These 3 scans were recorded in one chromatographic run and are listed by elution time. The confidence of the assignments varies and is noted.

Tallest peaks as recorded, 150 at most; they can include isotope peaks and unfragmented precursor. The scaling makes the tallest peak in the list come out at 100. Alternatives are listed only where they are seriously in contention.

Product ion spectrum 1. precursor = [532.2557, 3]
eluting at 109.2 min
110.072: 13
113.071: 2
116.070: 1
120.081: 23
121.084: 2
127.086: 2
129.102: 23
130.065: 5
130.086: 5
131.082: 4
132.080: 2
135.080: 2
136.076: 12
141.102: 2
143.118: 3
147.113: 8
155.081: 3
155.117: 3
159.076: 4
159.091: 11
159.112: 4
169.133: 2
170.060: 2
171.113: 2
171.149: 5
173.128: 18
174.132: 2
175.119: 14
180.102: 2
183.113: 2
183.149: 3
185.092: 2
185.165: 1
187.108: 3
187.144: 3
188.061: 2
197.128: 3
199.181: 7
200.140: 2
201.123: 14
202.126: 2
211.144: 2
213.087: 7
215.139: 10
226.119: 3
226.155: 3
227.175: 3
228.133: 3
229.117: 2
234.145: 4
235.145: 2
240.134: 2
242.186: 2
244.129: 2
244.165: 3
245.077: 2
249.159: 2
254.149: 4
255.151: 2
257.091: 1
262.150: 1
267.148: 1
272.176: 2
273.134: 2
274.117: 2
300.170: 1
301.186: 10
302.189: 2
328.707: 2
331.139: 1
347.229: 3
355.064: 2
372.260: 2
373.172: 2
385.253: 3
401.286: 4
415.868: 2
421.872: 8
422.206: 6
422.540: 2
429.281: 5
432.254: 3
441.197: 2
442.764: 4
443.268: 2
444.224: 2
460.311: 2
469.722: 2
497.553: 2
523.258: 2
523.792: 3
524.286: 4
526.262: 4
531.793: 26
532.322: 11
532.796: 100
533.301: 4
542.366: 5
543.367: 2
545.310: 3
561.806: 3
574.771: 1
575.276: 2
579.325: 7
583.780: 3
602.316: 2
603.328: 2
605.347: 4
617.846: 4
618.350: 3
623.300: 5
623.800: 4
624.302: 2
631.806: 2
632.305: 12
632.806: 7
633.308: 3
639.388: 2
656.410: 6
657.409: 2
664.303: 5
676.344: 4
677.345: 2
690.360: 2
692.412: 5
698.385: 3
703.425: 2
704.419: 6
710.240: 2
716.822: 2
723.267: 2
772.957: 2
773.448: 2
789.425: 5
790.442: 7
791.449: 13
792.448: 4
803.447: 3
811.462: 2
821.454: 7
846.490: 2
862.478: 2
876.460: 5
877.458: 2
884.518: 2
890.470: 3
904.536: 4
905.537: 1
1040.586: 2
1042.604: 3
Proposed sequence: unknown

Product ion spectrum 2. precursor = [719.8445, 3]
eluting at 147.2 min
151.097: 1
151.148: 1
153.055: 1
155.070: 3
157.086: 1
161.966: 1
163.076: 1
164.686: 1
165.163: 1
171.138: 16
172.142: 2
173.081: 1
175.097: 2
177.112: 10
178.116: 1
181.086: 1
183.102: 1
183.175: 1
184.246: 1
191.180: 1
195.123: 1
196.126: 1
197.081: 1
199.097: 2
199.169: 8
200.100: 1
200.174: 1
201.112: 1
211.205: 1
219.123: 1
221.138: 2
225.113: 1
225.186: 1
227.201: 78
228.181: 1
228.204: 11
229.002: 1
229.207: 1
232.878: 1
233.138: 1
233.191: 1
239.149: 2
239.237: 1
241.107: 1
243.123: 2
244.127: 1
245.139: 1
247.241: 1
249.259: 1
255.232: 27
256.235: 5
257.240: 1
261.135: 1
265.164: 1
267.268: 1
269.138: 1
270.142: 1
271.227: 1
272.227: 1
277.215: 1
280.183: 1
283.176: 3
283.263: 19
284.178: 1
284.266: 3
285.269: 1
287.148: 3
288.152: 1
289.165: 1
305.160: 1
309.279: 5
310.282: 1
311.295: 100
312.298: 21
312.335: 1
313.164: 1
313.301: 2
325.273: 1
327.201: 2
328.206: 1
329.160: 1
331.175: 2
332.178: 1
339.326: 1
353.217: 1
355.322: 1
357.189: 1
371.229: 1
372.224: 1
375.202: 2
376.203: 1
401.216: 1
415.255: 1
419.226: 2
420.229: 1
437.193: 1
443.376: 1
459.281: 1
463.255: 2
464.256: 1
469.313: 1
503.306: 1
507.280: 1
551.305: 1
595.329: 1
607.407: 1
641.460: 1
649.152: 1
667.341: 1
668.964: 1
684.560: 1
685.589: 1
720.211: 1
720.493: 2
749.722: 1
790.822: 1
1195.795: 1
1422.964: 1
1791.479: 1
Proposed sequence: unknown

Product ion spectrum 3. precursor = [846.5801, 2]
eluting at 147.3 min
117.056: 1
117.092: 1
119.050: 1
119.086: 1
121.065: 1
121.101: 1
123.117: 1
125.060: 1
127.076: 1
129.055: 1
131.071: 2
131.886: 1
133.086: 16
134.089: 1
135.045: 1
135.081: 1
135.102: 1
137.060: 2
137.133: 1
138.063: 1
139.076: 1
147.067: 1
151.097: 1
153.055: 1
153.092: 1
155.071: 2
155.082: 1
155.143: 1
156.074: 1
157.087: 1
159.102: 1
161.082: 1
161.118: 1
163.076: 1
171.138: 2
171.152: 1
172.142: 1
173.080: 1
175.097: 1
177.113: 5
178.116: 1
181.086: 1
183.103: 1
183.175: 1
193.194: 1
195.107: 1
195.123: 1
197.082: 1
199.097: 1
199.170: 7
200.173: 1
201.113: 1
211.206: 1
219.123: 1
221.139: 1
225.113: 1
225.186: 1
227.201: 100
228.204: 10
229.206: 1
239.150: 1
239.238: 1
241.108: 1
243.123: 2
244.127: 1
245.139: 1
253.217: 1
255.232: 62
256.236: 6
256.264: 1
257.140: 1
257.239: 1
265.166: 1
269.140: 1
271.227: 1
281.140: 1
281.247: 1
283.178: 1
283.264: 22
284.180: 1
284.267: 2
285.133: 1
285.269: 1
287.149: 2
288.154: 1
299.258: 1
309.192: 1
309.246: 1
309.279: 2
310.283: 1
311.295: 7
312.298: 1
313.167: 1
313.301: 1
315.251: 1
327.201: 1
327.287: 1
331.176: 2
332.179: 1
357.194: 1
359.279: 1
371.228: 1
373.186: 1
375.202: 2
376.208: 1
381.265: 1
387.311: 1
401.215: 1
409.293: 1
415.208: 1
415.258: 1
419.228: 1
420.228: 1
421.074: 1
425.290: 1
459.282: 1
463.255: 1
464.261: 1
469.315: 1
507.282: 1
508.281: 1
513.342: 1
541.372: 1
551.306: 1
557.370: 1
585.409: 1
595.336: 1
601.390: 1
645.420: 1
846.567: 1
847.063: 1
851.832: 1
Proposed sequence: unassigned

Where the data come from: The study's record names Homo sapiens and Mus musculus. The protease used was trypsin. The spectra were recorded on Q Exactive.